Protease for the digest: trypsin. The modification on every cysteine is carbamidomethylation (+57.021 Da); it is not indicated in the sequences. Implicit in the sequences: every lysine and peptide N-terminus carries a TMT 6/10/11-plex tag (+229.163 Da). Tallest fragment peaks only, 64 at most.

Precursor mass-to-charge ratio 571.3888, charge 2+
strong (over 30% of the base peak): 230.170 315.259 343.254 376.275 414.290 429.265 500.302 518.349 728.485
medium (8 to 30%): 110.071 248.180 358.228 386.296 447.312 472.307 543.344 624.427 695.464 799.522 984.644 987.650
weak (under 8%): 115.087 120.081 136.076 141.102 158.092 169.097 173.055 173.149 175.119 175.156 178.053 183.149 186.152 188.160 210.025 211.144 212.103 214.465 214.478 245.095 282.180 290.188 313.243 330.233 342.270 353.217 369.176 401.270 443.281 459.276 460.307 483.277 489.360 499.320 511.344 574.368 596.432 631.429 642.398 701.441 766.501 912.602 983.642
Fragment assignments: AP-CO internal (141.10), AP internal (169.10), PI-CO internal (183.15), PI internal (211.14), tag ion (230.17), API internal (282.18), a1 (315.26), b1 (343.25), APIA internal (353.22), y1 (376.28), a2 (386.30), b2 (414.29), y2 (447.31), b3 (511.34), y3 (518.35), a4 (596.43), b4 (624.43), y4 (631.43), b5 (695.46), y5 (728.49), b6 (766.50), y6 (799.52)
Hits: {"LAPIAAK": 0.99}
PTMs: only the fixed ones; Chemical formula: C48[13C]8H98N10[15N]2O12; Mass error: -0.5 ppm; Explained intensity: 59%; Bond coverage: 6 of 6; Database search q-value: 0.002; Species: Homo sapiens; Residues whose order the peaks leave open: none